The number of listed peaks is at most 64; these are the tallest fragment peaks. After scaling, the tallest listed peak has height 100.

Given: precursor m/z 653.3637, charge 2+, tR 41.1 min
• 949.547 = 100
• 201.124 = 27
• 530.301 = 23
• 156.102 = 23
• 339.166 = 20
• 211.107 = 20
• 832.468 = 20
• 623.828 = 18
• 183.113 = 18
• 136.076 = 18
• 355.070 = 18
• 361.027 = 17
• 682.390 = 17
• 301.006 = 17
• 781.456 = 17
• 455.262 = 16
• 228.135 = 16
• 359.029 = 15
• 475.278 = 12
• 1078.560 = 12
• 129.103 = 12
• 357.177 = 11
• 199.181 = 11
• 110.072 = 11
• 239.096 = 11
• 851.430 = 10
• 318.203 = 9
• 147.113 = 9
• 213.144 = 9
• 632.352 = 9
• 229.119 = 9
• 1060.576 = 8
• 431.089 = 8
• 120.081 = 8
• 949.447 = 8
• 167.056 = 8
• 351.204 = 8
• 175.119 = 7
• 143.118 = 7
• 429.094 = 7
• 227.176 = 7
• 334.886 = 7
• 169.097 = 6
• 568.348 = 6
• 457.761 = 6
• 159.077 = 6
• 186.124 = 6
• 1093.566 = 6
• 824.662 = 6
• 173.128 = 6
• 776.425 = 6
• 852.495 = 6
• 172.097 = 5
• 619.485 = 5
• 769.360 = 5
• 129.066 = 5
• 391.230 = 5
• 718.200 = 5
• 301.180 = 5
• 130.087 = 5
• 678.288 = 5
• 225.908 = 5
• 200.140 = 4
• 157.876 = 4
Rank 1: EVQPAVNLHK(lac)V
How sure: high, 90%
Modifications: lactylation on K10 | Error: +3.1 ppm | Cleavages seen: 8 of 10 | Observed mass: 1304.713 Da | Peptide ends: one end was not made by the enzyme
Labelled peaks: 110.072 [H immonium], 201.124 [a2], 211.107 [b2-H2O], 229.119 [b2], 318.203 [y2], 339.166 [b3-H2O], 357.177 [b3], 391.230 [y6++], 455.262 [y3], 475.278 [y8++], 568.348 [y4], 632.352 [internal PAVNLH], 682.390 [y5], 781.456 [y6], 852.495 [y7], 949.547 [y8], 1060.576 [y9-NH3]

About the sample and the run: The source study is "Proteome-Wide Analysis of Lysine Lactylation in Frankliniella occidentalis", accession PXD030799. The sample material stems from Frankliniella sp. BIOUG14947-G11. The sample: material: whole insect; extract: anti-lactyllysine immunoaffinity enrichment. Digestion enzyme: trypsin. Run on Q Exactive HF, fragmented with HCD.